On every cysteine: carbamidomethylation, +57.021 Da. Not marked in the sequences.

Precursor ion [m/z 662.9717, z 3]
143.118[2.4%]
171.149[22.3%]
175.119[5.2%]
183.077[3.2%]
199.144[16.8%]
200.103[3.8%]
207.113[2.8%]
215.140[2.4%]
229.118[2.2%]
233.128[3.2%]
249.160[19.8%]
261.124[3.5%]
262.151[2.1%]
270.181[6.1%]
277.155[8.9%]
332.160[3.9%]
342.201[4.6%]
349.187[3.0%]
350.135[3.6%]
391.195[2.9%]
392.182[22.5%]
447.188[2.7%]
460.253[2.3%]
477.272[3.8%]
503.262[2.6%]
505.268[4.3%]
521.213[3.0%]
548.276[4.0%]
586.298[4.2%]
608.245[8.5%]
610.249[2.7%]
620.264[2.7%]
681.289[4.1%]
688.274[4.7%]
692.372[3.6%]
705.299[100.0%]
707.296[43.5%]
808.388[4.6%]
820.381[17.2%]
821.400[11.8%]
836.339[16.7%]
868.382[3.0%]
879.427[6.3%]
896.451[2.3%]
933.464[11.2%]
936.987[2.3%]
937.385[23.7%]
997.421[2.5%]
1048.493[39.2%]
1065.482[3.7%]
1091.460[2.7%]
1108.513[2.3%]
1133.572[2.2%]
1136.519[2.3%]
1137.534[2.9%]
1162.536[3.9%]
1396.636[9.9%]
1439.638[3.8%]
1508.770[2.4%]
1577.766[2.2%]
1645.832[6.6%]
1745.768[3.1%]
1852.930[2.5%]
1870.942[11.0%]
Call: VVAYDPYAK[Carbamyl]TMPSGCER, fairly confident
Mods: carbamylation on K9; Formula: C85H131N23O28S2; Monoisotopic mass: 1985.8975 Da; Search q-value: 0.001; Protein match: Hydroxyacid dehydrogenase (HWQ14_06310, A0A7H8UBS4); Order not fixed by the main ion series: Y4-D5, P6-Y7, G14-E16
Peaks accounted for: a2 (171.149), y1 (175.119), b2 (199.144), internal PY-28 (233.128), internal PY (261.124), b3 (270.181), internal PYA (332.160), internal AYD (350.135), internal AYDP (447.188), internal PYAK[Carbamyl] (503.262), y4 (521.213), b5 (548.276), y5 (608.245), y6-17 (688.274), y6 (705.299), b7 (808.388), y7 (836.339), b8 (879.427), y8 (937.385), y9-17 (1091.460), b10-18 (1133.572), y12 (1439.638)

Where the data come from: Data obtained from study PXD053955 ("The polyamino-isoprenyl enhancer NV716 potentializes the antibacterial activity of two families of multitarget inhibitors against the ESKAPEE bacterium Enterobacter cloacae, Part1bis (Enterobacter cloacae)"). Origin (species): Enterobacter cloacae. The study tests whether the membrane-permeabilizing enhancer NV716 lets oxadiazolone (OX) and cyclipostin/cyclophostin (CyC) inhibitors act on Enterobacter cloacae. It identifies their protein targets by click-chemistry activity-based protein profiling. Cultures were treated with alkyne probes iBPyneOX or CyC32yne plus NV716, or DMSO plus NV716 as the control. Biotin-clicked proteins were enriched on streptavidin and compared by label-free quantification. Sample conditions: strain: ATCC 23355; material: cell lysate; extract: streptavidin enrichment of click-labelled proteins. Proteolysis was carried out with trypsin. Measurements were performed with Q Exactive Plus as the instrument. Processing: isotope clusters collapsed and converted to charge 1; other peaks left as measured.